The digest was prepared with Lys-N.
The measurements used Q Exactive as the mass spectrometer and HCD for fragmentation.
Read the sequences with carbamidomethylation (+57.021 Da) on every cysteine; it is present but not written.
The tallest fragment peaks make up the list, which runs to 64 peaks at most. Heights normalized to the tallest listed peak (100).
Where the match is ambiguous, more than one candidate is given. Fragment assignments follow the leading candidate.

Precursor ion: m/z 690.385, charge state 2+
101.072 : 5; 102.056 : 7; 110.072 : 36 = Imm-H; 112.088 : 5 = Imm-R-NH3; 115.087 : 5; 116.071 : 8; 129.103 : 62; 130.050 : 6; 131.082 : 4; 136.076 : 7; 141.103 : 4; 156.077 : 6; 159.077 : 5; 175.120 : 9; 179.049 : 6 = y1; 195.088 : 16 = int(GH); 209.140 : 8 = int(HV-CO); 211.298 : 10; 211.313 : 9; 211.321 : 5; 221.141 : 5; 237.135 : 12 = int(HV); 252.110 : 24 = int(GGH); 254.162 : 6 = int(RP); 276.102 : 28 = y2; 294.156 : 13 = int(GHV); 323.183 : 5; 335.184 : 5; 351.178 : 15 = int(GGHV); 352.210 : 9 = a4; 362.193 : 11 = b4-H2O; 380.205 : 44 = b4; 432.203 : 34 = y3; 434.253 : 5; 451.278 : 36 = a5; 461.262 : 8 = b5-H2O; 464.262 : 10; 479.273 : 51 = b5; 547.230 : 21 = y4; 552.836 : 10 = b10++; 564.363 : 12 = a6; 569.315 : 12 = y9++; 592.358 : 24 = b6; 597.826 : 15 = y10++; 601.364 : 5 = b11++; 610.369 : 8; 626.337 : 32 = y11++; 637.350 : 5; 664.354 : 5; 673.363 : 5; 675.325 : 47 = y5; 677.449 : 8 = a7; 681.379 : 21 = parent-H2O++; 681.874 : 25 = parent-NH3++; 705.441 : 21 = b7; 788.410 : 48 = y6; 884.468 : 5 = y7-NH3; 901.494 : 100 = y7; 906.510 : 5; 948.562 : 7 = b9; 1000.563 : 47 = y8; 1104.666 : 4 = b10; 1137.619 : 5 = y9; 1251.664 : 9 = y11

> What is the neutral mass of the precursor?
1378.755 Da = 2 × (m/z − 1.00728).

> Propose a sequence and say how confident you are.
KGGHVLIKDRPC
P(correct): 99%
Close rivals: none found

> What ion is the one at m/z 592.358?
The ion b6 accounts for m/z 592.358: the first 6 residues (KGGHVL), charge 1+.

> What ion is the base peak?
m/z 901.494 is y7: the last 7 residues (LIKDRPC), charge 1+.